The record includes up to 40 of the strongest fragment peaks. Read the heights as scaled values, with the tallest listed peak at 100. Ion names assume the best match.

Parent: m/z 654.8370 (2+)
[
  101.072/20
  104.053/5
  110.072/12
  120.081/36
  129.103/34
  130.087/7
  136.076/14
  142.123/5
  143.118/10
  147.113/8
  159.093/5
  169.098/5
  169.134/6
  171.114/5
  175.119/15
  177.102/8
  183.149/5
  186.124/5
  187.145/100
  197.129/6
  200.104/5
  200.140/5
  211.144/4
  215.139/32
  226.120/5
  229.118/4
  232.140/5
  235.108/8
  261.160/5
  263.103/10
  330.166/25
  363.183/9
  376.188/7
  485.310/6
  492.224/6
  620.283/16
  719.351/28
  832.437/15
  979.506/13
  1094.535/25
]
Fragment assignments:
- 101.072: immonium Q
- 104.053: immonium M
- 120.081: immonium F
- 175.119: y1
- 187.145: a2
- 197.129: b2-H2O
- 215.139: b2
- 229.118: internal-LD
- 232.140: y2
- 235.108: internal-DF-CO
- 261.160: internal-FL
- 263.103: internal-DF
- 330.166: b3
- 363.183: y3
- 376.188: internal-LDF
- 492.224: y4
- 620.283: y5
- 719.351: y6
- 832.437: y7
- 979.506: y8
- 1094.535: y9
ID: TLDFLVQEMGR
Confidence: secure
Modified residues: none | Molecular formula: C57H93N15O18S | Monoisotopic mass: 1307.6544 Da | Precursor error: +3.9 ppm | Matched intensity: 72% | Bond coverage: 9 of 10 | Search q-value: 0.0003 | Taxon: Nitrospira moscoviensis | Neutral mass: 1307.659 Da

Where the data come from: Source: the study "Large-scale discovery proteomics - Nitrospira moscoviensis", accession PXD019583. The material is from Nitrospira moscoviensis. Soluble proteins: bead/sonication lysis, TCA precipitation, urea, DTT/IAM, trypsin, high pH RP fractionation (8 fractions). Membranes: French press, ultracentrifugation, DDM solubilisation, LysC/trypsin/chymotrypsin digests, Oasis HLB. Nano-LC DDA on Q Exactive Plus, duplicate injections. Proteins were digested with trypsin.